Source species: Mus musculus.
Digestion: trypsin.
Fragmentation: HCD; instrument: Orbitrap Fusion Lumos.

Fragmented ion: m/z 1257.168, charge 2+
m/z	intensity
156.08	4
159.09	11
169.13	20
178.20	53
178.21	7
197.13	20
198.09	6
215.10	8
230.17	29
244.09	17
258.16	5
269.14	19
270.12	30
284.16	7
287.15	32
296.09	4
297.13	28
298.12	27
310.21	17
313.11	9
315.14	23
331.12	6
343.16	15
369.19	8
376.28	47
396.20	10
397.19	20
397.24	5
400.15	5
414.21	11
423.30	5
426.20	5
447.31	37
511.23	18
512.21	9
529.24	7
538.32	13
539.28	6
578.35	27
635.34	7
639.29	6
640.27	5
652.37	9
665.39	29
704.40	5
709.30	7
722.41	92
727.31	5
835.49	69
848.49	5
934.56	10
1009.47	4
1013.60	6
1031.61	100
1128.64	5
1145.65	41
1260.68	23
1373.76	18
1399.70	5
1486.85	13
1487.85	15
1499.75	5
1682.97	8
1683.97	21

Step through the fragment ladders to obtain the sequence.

Precursor record: m/z 1257.168 | charge 2+ | neutral mass 2512.321 Da.

y ions read from the C-terminal end; the starting point is water plus a proton (19.018):
y1 376.28: +357.26 = K(+229.16)
y2 447.31: +71.03 = A
y3 578.35: +131.04 = M
y4 665.39: +87.04 = S
y5 722.41: +57.02 = G
y6 835.49: +113.08 = L/I
y7 934.56: +99.07 = V
y8 1031.61: +97.05 = P
y9 1145.65: +114.04 = N
y10 1260.68: +115.03 = D
y11 1373.76: +113.08 = L/I
y12 1486.85: +113.09 = L/I
y14 1682.97: +196.12 = possibly P + V
Remainder from the last y ion to MH+: 830.36 = a gap, not read here

b series, reading in from the N-terminus, initial value a proton (1.007):
b2 315.14: +314.13 = possibly Q + W
b3 414.21: +99.07 = V
b4 529.24: +115.03 = D

Joining the ladders at b 529.24 and y 1682.97: 302.13 = a gap, not read here

Partial sequence: (314.13 Da)VD(302.13 Da)(196.12 Da)LLDNPVLGSMAK[TMT6plex]. Mass does not tell L from I, so L stands for either.

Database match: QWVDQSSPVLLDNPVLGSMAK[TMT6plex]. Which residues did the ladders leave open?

314.13 = QW (calculated 314.138)
302.13 = QSS (calculated 302.123)
196.12 = PV (calculated 196.121)
Whole peptide: calculated 2512.320 Da, measured 2512.321.

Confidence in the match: 0.99
Ions assigned:
m/z 1031.61: y8
m/z 722.41: y5
m/z 835.49: y6
m/z 376.28: y1
m/z 1145.65: y9
m/z 447.31: y2
m/z 287.15: a2
m/z 665.39: y4
m/z 230.17: intact tag
m/z 297.13: b2-H2O
m/z 298.12: b2-NH3
m/z 578.35: y3
m/z 315.14: b2
m/z 1260.68: y10
m/z 197.13: internal PV
m/z 397.19: b3-NH3
m/z 169.13: internal PV-CO
m/z 511.23: b4-H2O
m/z 1373.76: y11
m/z 310.21: internal PVL
m/z 244.09: internal DQ
m/z 343.16: internal VDQ
m/z 1487.85: y12 isotope
m/z 538.32: internal PVLLD
m/z 1486.85: y12
m/z 159.09: immonium W
m/z 414.21: b3
m/z 934.56: y7
m/z 396.20: b3-H2O
m/z 512.21: b4-NH3
m/z 652.37: internal PVLLDN
m/z 313.11: internal DQS-H2O
m/z 1682.97: y14
m/z 215.10: internal VD
m/z 529.24: b4
m/z 284.16: internal SPV
m/z 639.29: b5-H2O
m/z 1013.60: y8-H2O
m/z 331.12: internal DQS
m/z 423.30: internal PVLL
m/z 1128.64: y9-NH3
m/z 426.20: internal DNPV
m/z 640.27: b5-NH3
m/z 727.31: b6-NH3
m/z 397.24: internal SPVL
m/z 704.40: y5-H2O
m/z 1009.47: b9-H2O